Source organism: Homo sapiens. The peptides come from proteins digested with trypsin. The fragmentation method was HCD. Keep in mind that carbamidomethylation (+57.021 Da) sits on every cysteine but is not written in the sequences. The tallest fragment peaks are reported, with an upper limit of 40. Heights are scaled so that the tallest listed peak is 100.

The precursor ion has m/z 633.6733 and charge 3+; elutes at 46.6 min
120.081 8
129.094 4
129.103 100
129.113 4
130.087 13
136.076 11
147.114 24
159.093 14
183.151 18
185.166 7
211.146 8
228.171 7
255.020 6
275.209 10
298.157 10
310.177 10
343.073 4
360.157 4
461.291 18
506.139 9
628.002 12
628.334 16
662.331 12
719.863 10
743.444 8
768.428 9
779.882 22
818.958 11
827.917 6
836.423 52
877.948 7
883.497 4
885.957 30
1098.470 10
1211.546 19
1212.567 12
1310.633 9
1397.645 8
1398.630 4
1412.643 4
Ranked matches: {"KVISYWRNEFDWKK": 0.90}
Modified residues: none
Intensity explained: 66%
Backbone bonds with an ion: 6 of 13
Taxon: Homo sapiens
Neutral mass: 1897.998 Da
Assigned peaks:
120.081,Imm-F
129.103,y1-H2O
129.113,Imm-R
130.087,y1-NH3
136.076,Imm-Y
147.114,y1
159.093,Imm-W
211.146,b2-NH3
228.171,b2
275.209,y2
461.291,y3
628.002,p-NH3+++
628.334,p-NH3+++ isotope
719.863,b11++
779.882,y11++
827.917,y12-NH3++
836.423,y12++
885.957,y13++